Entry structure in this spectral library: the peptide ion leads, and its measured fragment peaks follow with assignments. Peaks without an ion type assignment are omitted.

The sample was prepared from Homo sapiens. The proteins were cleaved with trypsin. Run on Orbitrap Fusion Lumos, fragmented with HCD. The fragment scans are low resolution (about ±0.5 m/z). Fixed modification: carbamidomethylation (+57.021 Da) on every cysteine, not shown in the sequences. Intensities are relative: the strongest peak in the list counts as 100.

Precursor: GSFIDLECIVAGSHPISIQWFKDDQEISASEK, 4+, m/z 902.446
274.16 87 b3-H2O
292.21 26 b3
363.21 11 y3
377.24 16 a4
405.16 10 b4
502.25 17 b5-H2O
520.16 11 b5
521.29 23 y5
634.29 11 y6
698.95 10 y12++
801.52 10 y21+++
825.29 19 y22+++
858.47 29 y23+++
891.40 15 y8
896.09 19 y24+++
949.42 58 y25+++ or b18++
992.58 60 y26+++
1006.44 10 y9
1061.24 68 y18++
1068.36 53 y28+++
1121.44 27 y10
1122.48 16 y10 isotope
1129.44 12 y19++
1173.27 18 y20++
1201.81 78 y21++
1237.28 100 y22++
1249.53 18 y11
1250.55 12 y11 isotope
1286.82 84 y23++
1343.34 25 y24++
1396.58 12 y12
1397.61 10 y12 isotope
1582.66 11 y13
P(correct): 0.99